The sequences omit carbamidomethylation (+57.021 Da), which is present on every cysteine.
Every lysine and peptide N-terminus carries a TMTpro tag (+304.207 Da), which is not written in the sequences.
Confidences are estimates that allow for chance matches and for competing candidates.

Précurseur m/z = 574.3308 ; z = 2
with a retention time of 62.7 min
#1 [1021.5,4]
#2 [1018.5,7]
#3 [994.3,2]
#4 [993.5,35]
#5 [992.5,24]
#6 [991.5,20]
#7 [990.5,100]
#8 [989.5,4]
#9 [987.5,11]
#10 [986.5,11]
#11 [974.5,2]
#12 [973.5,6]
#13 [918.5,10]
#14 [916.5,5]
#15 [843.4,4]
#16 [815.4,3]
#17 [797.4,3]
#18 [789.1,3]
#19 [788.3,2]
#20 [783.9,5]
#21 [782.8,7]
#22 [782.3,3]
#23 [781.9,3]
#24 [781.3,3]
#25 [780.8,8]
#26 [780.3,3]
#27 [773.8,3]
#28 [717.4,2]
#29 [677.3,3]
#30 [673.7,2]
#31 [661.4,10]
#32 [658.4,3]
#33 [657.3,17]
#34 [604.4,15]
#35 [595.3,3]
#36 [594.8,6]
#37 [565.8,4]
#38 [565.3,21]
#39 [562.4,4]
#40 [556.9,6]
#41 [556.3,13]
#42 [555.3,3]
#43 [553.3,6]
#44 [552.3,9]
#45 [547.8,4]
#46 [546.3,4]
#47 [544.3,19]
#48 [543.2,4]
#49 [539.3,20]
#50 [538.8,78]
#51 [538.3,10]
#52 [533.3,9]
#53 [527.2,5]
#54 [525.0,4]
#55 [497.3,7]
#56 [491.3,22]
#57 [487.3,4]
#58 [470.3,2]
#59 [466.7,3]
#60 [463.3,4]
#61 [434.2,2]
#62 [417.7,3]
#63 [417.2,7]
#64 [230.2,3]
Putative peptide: WLGPGTGR (almost certain, 99%)
Modified residues: only the fixed ones; Calculated mass: 1146.6470 Da; Matched intensity: 22%; Backbone bonds with an ion: 6 of 7; Source protein: DNA primase/polymerase bifunctional N-terminal domain-containing protein (KY5_2581, A0A291Q7B5)
Ions assigned:
ion	m/z
y(5)	487.3
y(6) +G	544.3
y(7) +L	657.3
b(1) +W	491.3
b(2) +L	604.4
b(3) +G	661.4
b(5) +PG	815.4
b(6) +T	916.5
b(7) +G	973.5
y(5)-NH3	470.3
y(6)-NH3	527.2
b(5)-H2O	797.4
a(1)	463.3
prec-H2O^2	565.3
y(7) 13C	658.4
b(7) 13C	974.5

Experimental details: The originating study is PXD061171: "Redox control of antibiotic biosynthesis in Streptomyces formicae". Sample species: Streptomyces formicae. Protein cleavage by trypsin. Acquired on Orbitrap Eclipse with CID. Fragment m/z values are accurate only to about 0.5.